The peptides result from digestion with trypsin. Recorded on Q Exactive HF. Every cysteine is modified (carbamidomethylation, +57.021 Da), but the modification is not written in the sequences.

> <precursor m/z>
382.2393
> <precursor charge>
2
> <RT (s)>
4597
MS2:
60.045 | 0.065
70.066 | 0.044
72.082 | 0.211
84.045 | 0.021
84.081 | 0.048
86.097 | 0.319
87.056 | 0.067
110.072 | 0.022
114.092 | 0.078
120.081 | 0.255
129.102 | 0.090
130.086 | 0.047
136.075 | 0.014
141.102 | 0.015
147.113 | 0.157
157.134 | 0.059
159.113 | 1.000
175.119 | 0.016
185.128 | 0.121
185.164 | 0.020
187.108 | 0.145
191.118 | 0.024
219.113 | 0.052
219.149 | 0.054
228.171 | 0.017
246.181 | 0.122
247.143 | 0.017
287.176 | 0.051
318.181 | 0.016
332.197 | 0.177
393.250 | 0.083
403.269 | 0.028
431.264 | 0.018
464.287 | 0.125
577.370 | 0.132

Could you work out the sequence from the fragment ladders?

The precursor appears at m/z 382.2393 with charge 2+; its neutral mass is 762.464 Da.

y series, read from the C-terminus, starting from water plus a proton (19.018):
y1 147.113: +128.095 = K
y2 246.181: +99.068 = V
y3 393.250: +147.069 = F
y4 464.287: +71.037 = A
y5 577.370: +113.083 = L/I
What is left from the last y ion to MH+: 186.10 = a mass that would fit S + V

Putting the steps together: <gap 186.10>LAFVK. This is not a full sequence. Read L as L or I.

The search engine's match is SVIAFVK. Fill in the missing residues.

SV weighs 186.100, for the gap of 186.10.
Its calculated mass is 762.464 Da, and the precursor gives 762.464.

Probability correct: 98%
Annotation:
  147.113 y1
  246.181 y2
  393.250 y3
  464.287 y4
  577.370 y5
  187.108 b2
  129.102 y1-H2O
  130.086 y1-NH3
  228.171 y2-H2O
  60.045 a1
  159.113 a2
  157.134 int IA-CO
  185.128 int IA
  191.118 int AF-CO
  219.113 int AF
  219.149 int FV-CO
  247.143 int FV
  318.181 int AFV
  332.197 int IAF
  431.264 int VIAF
  72.082 Imm-V
  84.081 Imm-K-NH3
  86.097 Imm-L/I
  120.081 Imm-F